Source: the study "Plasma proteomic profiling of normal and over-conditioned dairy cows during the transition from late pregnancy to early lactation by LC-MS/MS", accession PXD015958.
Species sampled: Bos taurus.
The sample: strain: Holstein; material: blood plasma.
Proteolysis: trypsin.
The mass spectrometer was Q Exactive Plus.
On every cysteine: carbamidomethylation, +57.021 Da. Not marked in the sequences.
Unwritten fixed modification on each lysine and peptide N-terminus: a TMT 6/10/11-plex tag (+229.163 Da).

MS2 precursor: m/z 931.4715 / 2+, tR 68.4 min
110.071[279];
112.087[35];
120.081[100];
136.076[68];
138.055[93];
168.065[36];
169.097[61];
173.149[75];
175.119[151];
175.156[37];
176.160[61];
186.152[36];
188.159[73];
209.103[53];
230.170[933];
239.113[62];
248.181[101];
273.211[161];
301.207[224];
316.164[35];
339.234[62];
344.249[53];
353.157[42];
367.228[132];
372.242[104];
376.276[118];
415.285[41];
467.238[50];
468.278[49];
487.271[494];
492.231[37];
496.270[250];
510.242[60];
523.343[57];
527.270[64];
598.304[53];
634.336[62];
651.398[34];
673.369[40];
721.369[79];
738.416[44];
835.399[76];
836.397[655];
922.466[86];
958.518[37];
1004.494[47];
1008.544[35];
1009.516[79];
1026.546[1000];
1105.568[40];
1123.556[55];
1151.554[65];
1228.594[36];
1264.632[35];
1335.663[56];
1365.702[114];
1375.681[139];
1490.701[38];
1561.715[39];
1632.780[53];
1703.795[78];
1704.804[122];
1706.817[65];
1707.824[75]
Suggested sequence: AADFSDPAFLAHTNR (confidence 0.99)
PTMs: only the fixed ones; Calculated mass: 1860.9322 Da; Bond coverage: 11 of 14; Protein match: Serpin family D member 1 (SERPIND1, F6R4P6); Residues: 317-331; Neutral mass: 1860.928 Da
Fragment assignments:
ion	m/z
H immonium	110.071
R-NH3 immonium	112.087
F immonium	120.081
int(PA)	169.097
y1	175.119
int(AH)	209.103
whole tag	230.170
int(HT)	239.113
a1	273.211
b1	301.207
int(PAF)	316.164
a2	344.249
int(HTN)	353.157
b2	372.242
b3	487.271
y4-NH3	510.242
y4	527.270
y5	598.304
b4	634.336
b5	721.369
b14-H2O 2+	835.399
b6	836.397
precursor-H2O 2+	922.466
b8	1004.494
y9-H2O	1008.544
y9-NH3	1009.516
y9	1026.546
y10-H2O	1123.556
b9	1151.554
y11	1228.594
b10	1264.632
b11	1335.663
y12	1375.681
y13	1490.701
y14	1561.715